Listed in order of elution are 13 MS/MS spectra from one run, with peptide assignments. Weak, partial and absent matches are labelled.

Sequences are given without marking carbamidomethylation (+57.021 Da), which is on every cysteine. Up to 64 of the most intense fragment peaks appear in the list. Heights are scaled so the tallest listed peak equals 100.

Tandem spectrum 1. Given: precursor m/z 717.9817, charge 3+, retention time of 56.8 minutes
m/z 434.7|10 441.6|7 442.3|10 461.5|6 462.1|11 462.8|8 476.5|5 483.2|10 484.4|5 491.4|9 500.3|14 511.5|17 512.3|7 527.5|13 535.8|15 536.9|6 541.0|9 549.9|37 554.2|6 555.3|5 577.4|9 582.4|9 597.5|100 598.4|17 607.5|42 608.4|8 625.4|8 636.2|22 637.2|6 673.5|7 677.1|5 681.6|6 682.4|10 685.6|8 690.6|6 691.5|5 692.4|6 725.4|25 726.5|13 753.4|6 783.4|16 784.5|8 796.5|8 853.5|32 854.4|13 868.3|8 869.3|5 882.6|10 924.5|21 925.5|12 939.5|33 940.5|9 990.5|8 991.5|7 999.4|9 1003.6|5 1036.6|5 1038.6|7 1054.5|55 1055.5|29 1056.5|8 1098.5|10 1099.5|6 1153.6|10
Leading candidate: DDKHEQDMVN(+0.98)GVM(+15.99)FNVEK (almost certain, 98%)
Calculated mass: 2150.9249 Da
Explained peaks:
m/z 783.4: y(6)+
m/z 882.6: y(7)+
m/z 939.5: y(8)+
m/z 1054.5: y(9)+
m/z 1153.6: y(10)+
m/z 577.4: y(10)++
m/z 625.4: b(5)+
m/z 753.4: b(6)+
m/z 868.3: b(7)+
m/z 434.7: b(7)++
m/z 999.4: b(8)+
m/z 500.3: b(8)++
m/z 1098.5: b(9)+
m/z 549.9: b(9)++
m/z 607.5: b(10)++
m/z 685.6: b(12)++
m/z 1003.6: b(17)++
m/z 784.5: y(6)+ iso1
m/z 869.3: b(7)+ iso1
m/z 940.5: y(8)+ iso1
m/z 1055.5: y(9)+ iso1
m/z 1099.5: b(9)+ iso1

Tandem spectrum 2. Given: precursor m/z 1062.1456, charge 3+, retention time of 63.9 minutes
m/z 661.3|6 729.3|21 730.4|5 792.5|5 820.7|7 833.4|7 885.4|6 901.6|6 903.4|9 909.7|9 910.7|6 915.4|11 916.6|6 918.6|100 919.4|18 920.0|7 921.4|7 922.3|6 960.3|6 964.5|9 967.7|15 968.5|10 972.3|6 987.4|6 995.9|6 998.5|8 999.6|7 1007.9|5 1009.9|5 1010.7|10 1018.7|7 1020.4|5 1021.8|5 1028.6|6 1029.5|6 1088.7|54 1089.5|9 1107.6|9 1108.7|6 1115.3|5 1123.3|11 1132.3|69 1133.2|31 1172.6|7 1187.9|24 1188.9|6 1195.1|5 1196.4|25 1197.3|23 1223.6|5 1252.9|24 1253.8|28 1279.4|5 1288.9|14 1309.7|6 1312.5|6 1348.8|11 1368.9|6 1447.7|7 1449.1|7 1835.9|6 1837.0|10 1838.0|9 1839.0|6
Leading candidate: SEGSSCALESPGSVPVGICHGSLGEPQGN(+0.98)QGK picked at isotope +1 (more likely than not, 70%); SEGSSCALESPGSVPVGICHGSLGEPQ(+0.98)GNQGK picked at isotope +1 (less likely, 15%)
Explained peaks for the leading candidate:
m/z 729.3: y(7)+
m/z 915.4: y(9)+
m/z 1028.6: y(10)+
m/z 1172.6: y(12)+
m/z 1309.7: y(13)+
m/z 820.7: y(16)++
m/z 1835.9: y(18)+
m/z 918.6: y(18)++
m/z 1088.7: y(22)++
m/z 1132.3: y(23)++
m/z 1196.4: y(24)++
m/z 1252.9: y(25)++
m/z 1288.9: y(26)++
m/z 921.4: b(9)+
m/z 1348.8: b(14)+
m/z 909.7: y(18)-H2O++
m/z 1123.3: y(23)-H2O++
m/z 1187.9: y(24)-H2O++
m/z 661.3: b(7)-H2O+
m/z 903.4: b(9)-H2O+
m/z 730.4: y(7)+ iso1
m/z 916.6: y(9)+ iso1

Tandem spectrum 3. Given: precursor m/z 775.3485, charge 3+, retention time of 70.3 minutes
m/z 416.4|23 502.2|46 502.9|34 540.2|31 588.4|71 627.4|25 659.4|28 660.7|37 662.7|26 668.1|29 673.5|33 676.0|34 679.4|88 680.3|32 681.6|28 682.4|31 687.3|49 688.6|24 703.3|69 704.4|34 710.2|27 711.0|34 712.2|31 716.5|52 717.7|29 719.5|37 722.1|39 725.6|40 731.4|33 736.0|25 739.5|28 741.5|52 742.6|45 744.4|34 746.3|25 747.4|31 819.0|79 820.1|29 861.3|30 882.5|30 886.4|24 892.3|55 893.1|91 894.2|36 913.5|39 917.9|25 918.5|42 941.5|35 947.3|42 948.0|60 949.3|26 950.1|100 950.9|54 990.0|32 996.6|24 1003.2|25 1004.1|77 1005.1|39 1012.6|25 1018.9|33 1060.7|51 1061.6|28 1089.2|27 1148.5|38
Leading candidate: TGEHDFGAAFDGDGDRNMILGK picked at isotope +1 (more likely than not, 80%); TGEHDFGAAFDGDGDRN(+0.98)MILGK (less likely, 5%)
Explained peaks for the leading candidate:
m/z 416.4: y(7)++
m/z 719.5: y(13)++
m/z 819.0: y(16)++
m/z 892.3: y(17)++
m/z 950.1: y(18)++
m/z 1018.9: y(19)++
m/z 741.5: y(21)+++
m/z 540.2: b(5)+
m/z 687.3: b(6)+
m/z 744.4: b(7)+
m/z 886.4: b(9)+
m/z 1148.5: b(11)+
m/z 660.7: b(13)++
m/z 947.3: b(18)++
m/z 1004.1: b(19)++
m/z 1060.7: b(20)++
m/z 1089.2: b(21)++
m/z 588.4: y(11)++ or b(17)+++

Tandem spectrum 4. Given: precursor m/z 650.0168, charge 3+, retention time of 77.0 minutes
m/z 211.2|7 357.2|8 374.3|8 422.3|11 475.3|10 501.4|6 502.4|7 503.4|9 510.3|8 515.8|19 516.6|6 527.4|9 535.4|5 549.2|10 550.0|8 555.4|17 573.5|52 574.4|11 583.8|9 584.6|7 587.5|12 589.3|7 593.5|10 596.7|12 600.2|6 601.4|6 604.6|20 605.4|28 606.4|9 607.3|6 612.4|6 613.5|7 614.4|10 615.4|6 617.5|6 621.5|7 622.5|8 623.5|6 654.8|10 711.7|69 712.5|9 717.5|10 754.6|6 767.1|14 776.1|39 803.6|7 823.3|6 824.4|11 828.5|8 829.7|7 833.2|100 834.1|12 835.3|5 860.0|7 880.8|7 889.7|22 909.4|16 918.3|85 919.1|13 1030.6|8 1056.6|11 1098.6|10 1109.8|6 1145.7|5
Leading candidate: IGLNELYN(+0.98)GQKLETIGGK (almost certain, 98%)
Calculated mass: 1947.0313 Da
Explained peaks:
m/z 374.3: y(4)+
m/z 475.3: y(5)+
m/z 604.6: y(6)+
m/z 717.5: y(7)+
m/z 1030.6: y(10)+
m/z 515.8: y(10)++
m/z 1145.7: y(11)+
m/z 573.5: y(11)++
m/z 654.8: y(12)++
m/z 711.7: y(13)++
m/z 776.1: y(14)++
m/z 833.2: y(15)++
m/z 889.7: y(16)++
m/z 593.5: y(16)+++
m/z 918.3: y(17)++
m/z 527.4: b(5)+
m/z 803.6: b(7)+
m/z 357.2: y(4)-NH3+
m/z 828.5: y(8)-NH3+
m/z 767.1: y(14)-H2O++
m/z 510.3: b(5)-NH3+
m/z 622.5: b(6)-H2O+

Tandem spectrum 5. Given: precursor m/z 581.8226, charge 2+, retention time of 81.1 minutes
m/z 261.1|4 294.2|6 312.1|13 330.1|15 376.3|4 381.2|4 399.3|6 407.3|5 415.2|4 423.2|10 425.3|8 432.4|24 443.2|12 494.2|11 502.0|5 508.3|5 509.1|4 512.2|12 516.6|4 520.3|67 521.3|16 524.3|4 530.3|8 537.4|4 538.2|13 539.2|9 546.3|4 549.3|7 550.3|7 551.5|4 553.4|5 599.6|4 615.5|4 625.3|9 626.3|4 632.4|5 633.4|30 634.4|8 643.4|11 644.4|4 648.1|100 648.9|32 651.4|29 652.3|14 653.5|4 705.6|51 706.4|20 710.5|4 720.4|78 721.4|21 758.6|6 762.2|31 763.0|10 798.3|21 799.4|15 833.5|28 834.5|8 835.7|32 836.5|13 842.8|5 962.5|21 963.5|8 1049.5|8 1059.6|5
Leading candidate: LSELSLPEFK (almost certain, 99%)
Calculated mass: 1161.6281 Da
Explained peaks:
m/z 294.2: y(2)+
m/z 423.2: y(3)+
m/z 520.3: y(4)+
m/z 633.4: y(5)+
m/z 720.4: y(6)+
m/z 833.5: y(7)+
m/z 962.5: y(8)+
m/z 1049.5: y(9)+
m/z 330.1: b(3)+
m/z 443.2: b(4)+
m/z 530.3: b(5)+
m/z 643.4: b(6)+
m/z 312.1: b(3)-H2O+
m/z 425.3: b(4)-H2O+
m/z 512.2: b(5)-H2O+
m/z 625.3: b(6)-H2O+
m/z 415.2: a(4)+
m/z 521.3: y(4)+ iso1
m/z 626.3: b(6)-H2O+ iso1
m/z 634.4: y(5)+ iso1
m/z 644.4: b(6)+ iso1
m/z 721.4: y(6)+ iso1
m/z 834.5: y(7)+ iso1
m/z 963.5: y(8)+ iso1

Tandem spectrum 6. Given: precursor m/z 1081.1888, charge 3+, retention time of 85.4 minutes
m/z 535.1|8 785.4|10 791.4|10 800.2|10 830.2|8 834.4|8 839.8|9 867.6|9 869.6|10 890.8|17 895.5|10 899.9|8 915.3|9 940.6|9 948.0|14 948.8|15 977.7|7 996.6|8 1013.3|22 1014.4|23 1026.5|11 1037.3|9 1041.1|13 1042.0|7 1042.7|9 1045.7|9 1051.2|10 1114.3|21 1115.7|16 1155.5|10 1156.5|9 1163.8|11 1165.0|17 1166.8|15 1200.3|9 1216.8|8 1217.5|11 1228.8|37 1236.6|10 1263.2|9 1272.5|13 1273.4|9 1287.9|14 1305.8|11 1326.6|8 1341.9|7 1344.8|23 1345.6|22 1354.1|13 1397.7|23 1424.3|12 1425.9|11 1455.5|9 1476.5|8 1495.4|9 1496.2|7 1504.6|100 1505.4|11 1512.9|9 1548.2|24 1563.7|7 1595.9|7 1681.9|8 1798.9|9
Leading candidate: unidentified

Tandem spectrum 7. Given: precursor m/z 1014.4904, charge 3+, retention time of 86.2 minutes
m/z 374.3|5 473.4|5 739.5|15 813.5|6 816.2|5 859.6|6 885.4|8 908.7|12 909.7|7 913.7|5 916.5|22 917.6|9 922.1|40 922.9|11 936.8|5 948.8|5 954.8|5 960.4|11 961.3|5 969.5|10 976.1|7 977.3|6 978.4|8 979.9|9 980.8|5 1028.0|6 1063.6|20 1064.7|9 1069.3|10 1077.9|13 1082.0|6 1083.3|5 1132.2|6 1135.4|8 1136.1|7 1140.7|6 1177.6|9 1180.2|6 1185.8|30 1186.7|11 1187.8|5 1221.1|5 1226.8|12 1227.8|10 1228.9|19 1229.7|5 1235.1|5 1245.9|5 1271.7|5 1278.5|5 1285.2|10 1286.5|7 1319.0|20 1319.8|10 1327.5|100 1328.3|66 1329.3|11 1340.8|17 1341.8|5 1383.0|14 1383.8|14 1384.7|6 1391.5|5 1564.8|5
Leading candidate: YPQPSVTDVTQNSFHNYFGGSEIVVAGK (almost certain, 99%)
Calculated mass: 3040.4567 Da
Explained peaks:
m/z 374.3: y(4)+
m/z 473.4: y(5)+
m/z 859.6: y(9)+
m/z 916.5: y(10)+
m/z 1226.8: y(12)+
m/z 1340.8: y(13)+
m/z 739.5: y(14)++
m/z 913.7: y(17)++
m/z 1028.0: y(19)++
m/z 1077.9: y(20)++
m/z 1135.4: y(21)++
m/z 1185.8: y(22)++
m/z 1235.1: y(23)++
m/z 1327.5: y(25)++
m/z 885.4: y(25)+++
m/z 1391.5: y(26)++
m/z 960.4: y(27)+++
m/z 1564.8: b(14)+
m/z 908.7: b(16)++
m/z 1228.9: b(22)++
m/z 1285.2: b(23)++
m/z 922.1: y(26)-H2O+++
m/z 969.5: b(9)-H2O+
m/z 1063.6: y(11)+ or b(18)++
m/z 917.6: y(10)+ iso1
m/z 1227.8: y(12)+ iso1
m/z 1341.8: y(13)+ iso1

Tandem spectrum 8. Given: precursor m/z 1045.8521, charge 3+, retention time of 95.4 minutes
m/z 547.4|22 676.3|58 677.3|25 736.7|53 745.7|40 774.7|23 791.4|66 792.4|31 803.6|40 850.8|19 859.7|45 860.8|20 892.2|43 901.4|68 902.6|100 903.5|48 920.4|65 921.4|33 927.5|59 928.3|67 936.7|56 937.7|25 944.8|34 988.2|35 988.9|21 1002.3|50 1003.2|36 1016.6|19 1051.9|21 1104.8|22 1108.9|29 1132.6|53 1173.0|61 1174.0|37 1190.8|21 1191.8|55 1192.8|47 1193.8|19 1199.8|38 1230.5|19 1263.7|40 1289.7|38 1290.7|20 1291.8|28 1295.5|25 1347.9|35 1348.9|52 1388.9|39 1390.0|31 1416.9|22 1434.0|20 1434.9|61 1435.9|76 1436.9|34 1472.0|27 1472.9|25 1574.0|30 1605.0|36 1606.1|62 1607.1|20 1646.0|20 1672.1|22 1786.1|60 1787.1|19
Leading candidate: TILQ(+0.98)MSLDHHIVTPLTAMVIEN(+0.98)EAGDER (more likely than not, 80%)
Explained peaks:
m/z 547.4: y(5)+
m/z 676.3: y(6)+
m/z 791.4: y(7)+
m/z 920.4: y(8)+
m/z 1132.6: y(10)+
m/z 1263.7: y(11)+
m/z 1435.9: y(13)+
m/z 1646.0: y(15)+
m/z 901.4: b(16)++
m/z 1108.9: b(20)++
m/z 1173.0: b(21)++
m/z 1295.5: b(23)++
m/z 1416.9: b(26)++
m/z 988.2: b(27)+++
m/z 677.3: y(6)+ iso1
m/z 792.4: y(7)+ iso1
m/z 921.4: y(8)+ iso1
m/z 1436.9: y(13)+ iso1

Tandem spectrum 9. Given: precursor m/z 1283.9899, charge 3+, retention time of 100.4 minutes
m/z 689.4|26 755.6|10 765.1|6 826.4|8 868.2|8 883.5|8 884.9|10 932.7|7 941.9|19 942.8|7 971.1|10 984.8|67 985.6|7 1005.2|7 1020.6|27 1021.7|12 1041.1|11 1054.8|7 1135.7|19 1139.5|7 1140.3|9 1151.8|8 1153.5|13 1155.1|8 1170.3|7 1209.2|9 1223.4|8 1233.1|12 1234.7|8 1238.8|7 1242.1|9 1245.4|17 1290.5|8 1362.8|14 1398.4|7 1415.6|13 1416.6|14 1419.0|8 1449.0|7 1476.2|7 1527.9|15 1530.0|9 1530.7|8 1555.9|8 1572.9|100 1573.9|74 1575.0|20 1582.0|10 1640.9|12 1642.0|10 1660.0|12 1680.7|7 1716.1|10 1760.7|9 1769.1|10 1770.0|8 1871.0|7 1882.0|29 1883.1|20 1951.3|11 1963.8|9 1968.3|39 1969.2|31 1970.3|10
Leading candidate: GREEEPGQAGAAFQVLQLPQGLPIQVDSEDGVLSTGR picked at isotope +1 (more likely than not, 80%)
Explained peaks:
m/z 689.4: y(7)+
m/z 1020.6: y(10)+
m/z 1135.7: y(11)+
m/z 1234.7: y(12)+
m/z 1362.8: y(13)+
m/z 1572.9: y(15)+
m/z 1871.0: y(18)+
m/z 1968.3: y(19)+
m/z 984.8: y(19)++
m/z 1041.1: y(20)++
m/z 883.5: b(8)+
m/z 1153.5: b(12)+
m/z 1527.9: b(15)+
m/z 1640.9: b(16)+
m/z 1769.1: b(17)+
m/z 1882.0: b(18)+
m/z 941.9: b(18)++
m/z 1139.5: b(22)++
m/z 1415.6: b(27)++
m/z 1555.9: y(15)-NH3+
m/z 1680.7: y(33)-H2O++
m/z 932.7: b(18)-H2O++
m/z 1021.7: y(10)+ iso1
m/z 1573.9: y(15)+ iso1
m/z 1642.0: b(16)+ iso1
m/z 1770.0: b(17)+ iso1
m/z 1883.1: b(18)+ iso1
m/z 1969.2: y(19)+ iso1

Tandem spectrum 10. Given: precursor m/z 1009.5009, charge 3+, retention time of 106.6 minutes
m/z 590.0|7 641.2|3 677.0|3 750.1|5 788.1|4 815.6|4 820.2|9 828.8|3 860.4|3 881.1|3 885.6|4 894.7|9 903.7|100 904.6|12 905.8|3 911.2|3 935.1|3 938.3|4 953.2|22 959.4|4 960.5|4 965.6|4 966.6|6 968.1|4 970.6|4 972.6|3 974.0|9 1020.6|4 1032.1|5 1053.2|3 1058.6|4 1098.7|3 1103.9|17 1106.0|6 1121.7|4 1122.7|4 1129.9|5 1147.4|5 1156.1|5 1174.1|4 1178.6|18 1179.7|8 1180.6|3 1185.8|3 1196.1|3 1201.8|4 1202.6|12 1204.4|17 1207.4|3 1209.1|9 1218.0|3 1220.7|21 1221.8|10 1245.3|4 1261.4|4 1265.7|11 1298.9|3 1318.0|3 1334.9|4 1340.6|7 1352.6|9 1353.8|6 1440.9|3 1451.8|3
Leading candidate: LFN(+0.98)SFPITVTVPQEVSSPNFMENVAEK picked at isotope +1 (more likely than not, 75%); LFN(+0.98)SFPITVTVPQ(+0.98)EVSSPNFMENVAEK (less likely, 10%)
Explained peaks for the leading candidate:
m/z 1178.6: y(10)+
m/z 1265.7: y(11)+
m/z 1352.6: y(12)+
m/z 1451.8: y(13)+
m/z 903.7: y(16)++
m/z 953.2: y(17)++
m/z 1053.2: y(19)++
m/z 1209.1: y(22)++
m/z 1020.6: b(9)+
m/z 1121.7: b(10)+
m/z 1220.7: b(11)+
m/z 1202.6: b(11)-H2O+
m/z 820.2: y(7)+ or b(7)+
m/z 894.7: y(16)-H2O++ or y(16)-NH3++
m/z 1103.9: y(20)++ or b(20)++
m/z 1179.7: y(10)+ iso1
m/z 1221.8: b(11)+ iso1
m/z 1353.8: y(12)+ iso1

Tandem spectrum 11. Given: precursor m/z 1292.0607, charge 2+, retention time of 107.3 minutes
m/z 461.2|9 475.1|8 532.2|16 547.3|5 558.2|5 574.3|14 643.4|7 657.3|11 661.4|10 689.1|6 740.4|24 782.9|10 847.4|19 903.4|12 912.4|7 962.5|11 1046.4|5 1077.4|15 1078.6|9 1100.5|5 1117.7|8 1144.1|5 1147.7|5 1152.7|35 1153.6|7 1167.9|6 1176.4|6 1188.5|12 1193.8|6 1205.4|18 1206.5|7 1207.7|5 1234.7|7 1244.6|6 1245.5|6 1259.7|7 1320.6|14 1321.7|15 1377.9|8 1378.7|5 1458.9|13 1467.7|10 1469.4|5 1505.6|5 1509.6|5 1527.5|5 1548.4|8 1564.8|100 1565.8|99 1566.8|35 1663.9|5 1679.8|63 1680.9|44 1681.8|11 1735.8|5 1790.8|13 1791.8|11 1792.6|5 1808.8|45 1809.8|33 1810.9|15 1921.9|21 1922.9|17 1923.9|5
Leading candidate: DYPVVSIEDPFDQDDWEAWQK picked at isotope +1 (highly likely, 90%)
Calculated mass: 2581.1285 Da
Explained peaks:
m/z 461.2: y(3)+
m/z 532.2: y(4)+
m/z 847.4: y(6)+
m/z 962.5: y(7)+
m/z 1077.4: y(8)+
m/z 1205.4: y(9)+
m/z 1320.6: y(10)+
m/z 1467.7: y(11)+
m/z 1564.8: y(12)+
m/z 782.9: y(12)++
m/z 1679.8: y(13)+
m/z 1808.8: y(14)+
m/z 1152.7: y(19)++
m/z 475.1: b(4)+
m/z 574.3: b(5)+
m/z 903.4: b(8)+
m/z 1377.9: b(12)+
m/z 1505.6: b(13)+
m/z 1735.8: b(15)+
m/z 1188.5: y(9)-NH3+
m/z 1790.8: y(14)-H2O+
m/z 1244.6: b(11)-H2O+
m/z 661.4: y(5)+ or b(6)+
m/z 1921.9: y(15)+ or b(16)+
m/z 1078.6: y(8)+ iso1
m/z 1206.5: y(9)+ iso1
m/z 1321.7: y(10)+ iso1
m/z 1378.7: b(12)+ iso1
m/z 1565.8: y(12)+ iso1
m/z 1680.9: y(13)+ iso1
m/z 1791.8: y(14)-H2O+ iso1
m/z 1809.8: y(14)+ iso1

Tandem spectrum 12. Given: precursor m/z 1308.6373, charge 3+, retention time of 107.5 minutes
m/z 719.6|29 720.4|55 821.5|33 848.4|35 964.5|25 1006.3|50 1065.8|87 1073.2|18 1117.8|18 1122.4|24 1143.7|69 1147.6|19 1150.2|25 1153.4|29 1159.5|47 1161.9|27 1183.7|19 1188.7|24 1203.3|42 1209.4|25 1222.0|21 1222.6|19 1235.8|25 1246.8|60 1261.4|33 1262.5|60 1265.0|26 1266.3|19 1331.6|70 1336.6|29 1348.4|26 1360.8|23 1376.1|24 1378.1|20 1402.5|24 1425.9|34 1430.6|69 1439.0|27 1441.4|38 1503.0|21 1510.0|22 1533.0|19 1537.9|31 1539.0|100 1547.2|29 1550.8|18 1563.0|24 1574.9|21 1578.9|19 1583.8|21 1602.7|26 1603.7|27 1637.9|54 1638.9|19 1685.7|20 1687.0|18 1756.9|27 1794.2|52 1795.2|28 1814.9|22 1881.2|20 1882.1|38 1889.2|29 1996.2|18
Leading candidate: ALCGFTEAAAQAAYLVGVSDPNSQAGQQGLVEPTQFAR picked at isotope +1 (highly likely, 85%)
Calculated mass: 3921.8956 Da
Explained peaks:
m/z 719.6: y(6)+
m/z 848.4: y(7)+
m/z 1117.8: y(10)+
m/z 1430.6: y(13)+
m/z 1065.8: y(20)++
m/z 1143.7: y(22)++
m/z 1331.6: y(25)++
m/z 1402.5: y(27)++
m/z 1262.5: b(13)+
m/z 1425.9: b(14)+
m/z 1794.2: b(18)+
m/z 1881.2: b(19)+
m/z 1996.2: b(20)+
m/z 1147.6: b(23)++
m/z 1602.7: b(32)++
m/z 964.5: y(18)++ or a(10)+
m/z 1795.2: b(18)+ iso1

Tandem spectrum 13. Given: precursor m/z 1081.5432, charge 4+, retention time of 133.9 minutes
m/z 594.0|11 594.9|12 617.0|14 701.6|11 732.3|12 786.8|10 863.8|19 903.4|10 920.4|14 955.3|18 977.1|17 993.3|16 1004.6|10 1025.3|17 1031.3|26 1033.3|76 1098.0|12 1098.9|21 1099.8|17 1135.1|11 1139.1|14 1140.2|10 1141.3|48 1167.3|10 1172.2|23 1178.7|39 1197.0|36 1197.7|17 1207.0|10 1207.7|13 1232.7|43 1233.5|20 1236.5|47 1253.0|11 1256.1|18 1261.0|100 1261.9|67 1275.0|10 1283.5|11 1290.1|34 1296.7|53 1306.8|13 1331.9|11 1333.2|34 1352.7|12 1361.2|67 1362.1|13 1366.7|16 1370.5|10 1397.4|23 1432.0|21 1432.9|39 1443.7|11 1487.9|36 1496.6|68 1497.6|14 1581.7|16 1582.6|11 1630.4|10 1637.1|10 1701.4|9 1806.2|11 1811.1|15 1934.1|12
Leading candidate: VEVECSSLQEAVEAAEAGADLVLLDN(+0.98)FRPEELHPTAATLK (more likely than not, 75%)
Explained peaks:
m/z 701.6: y(7)+
m/z 1306.8: y(12)+
m/z 977.1: y(17)++
m/z 1197.0: y(21)++
m/z 1261.0: y(23)++
m/z 1296.7: y(24)++
m/z 1361.2: y(25)++
m/z 955.3: y(27)+++
m/z 1496.6: y(28)++
m/z 1031.3: y(29)+++
m/z 1581.7: y(30)++
m/z 1098.0: y(31)+++
m/z 1178.7: y(33)+++
m/z 1236.5: y(35)+++
m/z 1934.1: y(36)++
m/z 1290.1: y(36)+++
m/z 1487.9: y(28)-H2O++
m/z 1701.4: y(32)-H2O++
m/z 1443.7: b(13)-NH3+
m/z 1232.7: y(22)++ or b(11)+

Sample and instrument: The peptides result from digestion with trypsin. Data were collected with CID fragmentation on LTQ Orbitrap Velos. Fragments were measured at unit resolution, so match them within 0.5 m/z.